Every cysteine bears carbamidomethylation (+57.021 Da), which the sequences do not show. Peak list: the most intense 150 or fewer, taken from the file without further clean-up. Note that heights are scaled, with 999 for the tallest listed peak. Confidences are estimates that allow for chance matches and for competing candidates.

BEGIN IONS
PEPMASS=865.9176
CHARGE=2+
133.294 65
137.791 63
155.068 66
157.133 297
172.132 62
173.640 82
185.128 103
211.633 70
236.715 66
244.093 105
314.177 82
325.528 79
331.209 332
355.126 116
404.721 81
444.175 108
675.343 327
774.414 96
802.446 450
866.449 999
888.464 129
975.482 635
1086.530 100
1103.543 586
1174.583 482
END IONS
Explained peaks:
331.209 y3
675.343 y7
774.414 y8
888.464 y9
975.482 y10
1103.543 y11
1174.583 y12
185.128 b2
314.177 y3-NH3
1086.530 y11-NH3
157.133 a2
244.093 internal-DQ
444.175 internal-EDQA
ID: ALEDQAQSNVTAGN(deam)GVR
Match probability: 98%
Other possibilities: none close
Precursor error: -1.4 ppm | Bond coverage: 8 of 16 | Protein: Dynein heavy chain, cytoplasmic (LOC113503403, A0A7E5WLB6) | Location: 3412-3428 | Protein's organism: Trichoplusia ni | Observed mass: 1729.821 Da | Order not shown by the fragments: A1-L2, E3-Q5, T11-N14, G15-R17

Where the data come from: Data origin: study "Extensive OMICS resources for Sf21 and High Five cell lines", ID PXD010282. Species listed for the study: Spodoptera frugiperda and Trichoplusia ni. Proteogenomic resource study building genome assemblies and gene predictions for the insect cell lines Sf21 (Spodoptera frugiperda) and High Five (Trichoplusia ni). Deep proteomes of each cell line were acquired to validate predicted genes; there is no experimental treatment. Digest: trypsin. The software merged each recognised isotope cluster into one peak at charge 1.